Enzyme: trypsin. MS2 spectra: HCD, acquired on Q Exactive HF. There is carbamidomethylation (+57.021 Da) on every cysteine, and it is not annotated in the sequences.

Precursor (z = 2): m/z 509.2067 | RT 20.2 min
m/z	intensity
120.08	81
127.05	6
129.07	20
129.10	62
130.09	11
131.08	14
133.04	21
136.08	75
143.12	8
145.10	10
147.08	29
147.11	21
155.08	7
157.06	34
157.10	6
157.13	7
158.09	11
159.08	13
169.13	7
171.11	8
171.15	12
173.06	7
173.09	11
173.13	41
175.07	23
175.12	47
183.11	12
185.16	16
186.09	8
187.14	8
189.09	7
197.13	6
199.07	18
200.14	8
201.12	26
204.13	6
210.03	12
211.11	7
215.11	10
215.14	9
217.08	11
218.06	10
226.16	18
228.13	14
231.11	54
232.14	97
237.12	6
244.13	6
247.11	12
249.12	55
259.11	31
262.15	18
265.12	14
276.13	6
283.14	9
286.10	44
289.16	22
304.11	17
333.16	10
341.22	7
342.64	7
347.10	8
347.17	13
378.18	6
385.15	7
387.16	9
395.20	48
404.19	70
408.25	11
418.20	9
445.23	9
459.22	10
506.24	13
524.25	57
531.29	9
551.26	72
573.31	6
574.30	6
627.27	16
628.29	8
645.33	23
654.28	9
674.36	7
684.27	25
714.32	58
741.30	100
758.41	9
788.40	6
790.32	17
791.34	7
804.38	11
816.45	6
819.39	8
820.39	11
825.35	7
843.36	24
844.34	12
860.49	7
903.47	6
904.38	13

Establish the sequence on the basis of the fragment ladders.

The precursor, m/z 509.2067 with charge state 2+, has neutral mass 1016.399 Da.

We read the y series from the C-terminus, starting from water plus a proton (19.018):
y1 175.12: +156.10 = R
y2 232.14: +57.02 = G
y3 395.20: +163.06 = Y
y4 524.25: +129.05 = E
y5 684.27: +160.02 = C(+57.02)
y6 741.30: +57.03 = G
Delta mass, final y ion to intact peptide (MH+): 276.11 = a mass that would fit E + F

What the steps support is (276.11 Da)GCEYGR; they leave the rest open.

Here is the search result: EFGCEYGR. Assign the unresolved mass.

276.11 Da is EF, whose residues add up to 276.111.
Peptide mass: 1016.402 Da (calculated).

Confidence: near certain, 99%
Peak identities: imm F at 120.08 | imm C(cam) at 133.04 | imm Y at 136.08 | y1-17 at 158.09 | y1 at 175.12 | y2-17 at 215.11 | y2 at 232.14 | a2 at 249.12 | b2-18 at 259.11 | y5^2+ at 342.64 | GCE internal at 347.10 | y3-17 at 378.18 | y3 at 395.20 | y4-18 at 506.24 | y4 at 524.25 | y5 at 684.27 | y6 at 741.30